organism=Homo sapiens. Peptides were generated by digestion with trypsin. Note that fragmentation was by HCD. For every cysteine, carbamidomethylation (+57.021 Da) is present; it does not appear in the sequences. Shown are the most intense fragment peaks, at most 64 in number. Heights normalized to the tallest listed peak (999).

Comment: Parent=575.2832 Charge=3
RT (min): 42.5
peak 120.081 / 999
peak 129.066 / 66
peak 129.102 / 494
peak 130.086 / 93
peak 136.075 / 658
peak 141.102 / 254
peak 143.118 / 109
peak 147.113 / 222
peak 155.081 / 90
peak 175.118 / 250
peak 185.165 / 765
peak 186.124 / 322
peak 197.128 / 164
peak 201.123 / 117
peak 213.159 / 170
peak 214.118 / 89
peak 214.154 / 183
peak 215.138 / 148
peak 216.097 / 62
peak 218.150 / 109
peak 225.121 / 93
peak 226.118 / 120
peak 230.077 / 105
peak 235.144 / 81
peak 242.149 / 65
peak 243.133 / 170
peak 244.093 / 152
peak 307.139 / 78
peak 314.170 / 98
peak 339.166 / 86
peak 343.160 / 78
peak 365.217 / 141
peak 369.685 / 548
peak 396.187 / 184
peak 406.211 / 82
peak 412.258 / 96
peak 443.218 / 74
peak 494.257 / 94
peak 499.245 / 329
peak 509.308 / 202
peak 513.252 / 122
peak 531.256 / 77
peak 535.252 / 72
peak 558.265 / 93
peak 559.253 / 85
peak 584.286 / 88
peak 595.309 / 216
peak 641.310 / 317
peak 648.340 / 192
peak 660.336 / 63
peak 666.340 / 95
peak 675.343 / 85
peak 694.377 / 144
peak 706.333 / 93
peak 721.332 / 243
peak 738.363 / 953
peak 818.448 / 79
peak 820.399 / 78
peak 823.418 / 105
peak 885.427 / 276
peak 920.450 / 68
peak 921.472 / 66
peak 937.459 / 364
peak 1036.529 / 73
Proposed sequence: QLGGGYYVFPGASHNR as its M+1 isotope (confidence 90%)
Elemental formula: C78H111N23O22 | Monoisotopic mass: 1721.8274 Da | Share of listed intensity explained: 47% | Backbone bonds with an ion: 7 of 15 | Source protein: Deoxynucleoside triphosphate triphosphohydrolase SAMHD1 (SAMHD1, Q9Y3Z3) | Location: 149-164 | Precursor neutral mass: 1722.828 Da (M+1 peak)
Peak annotations: 120.08 -> imm. F, 129.07 -> int(GA), 136.08 -> imm. Y, 155.08 -> int(PG), 175.12 -> y1, 214.15 -> a2, 216.10 -> int(GAS), 225.12 -> b2-NH3, 226.12 -> int(PGA), 242.15 -> b2, 339.17 -> b4-NH3, 369.69 -> y7++, 396.19 -> b5-NH3, 443.22 -> y8++, 513.25 -> y4, 558.27 -> b6-H2O, 559.25 -> b6-NH3, 584.29 -> y5, 641.31 -> y6, 721.33 -> b7-H2O, 738.36 -> y7, 820.40 -> b8-H2O, 885.43 -> y8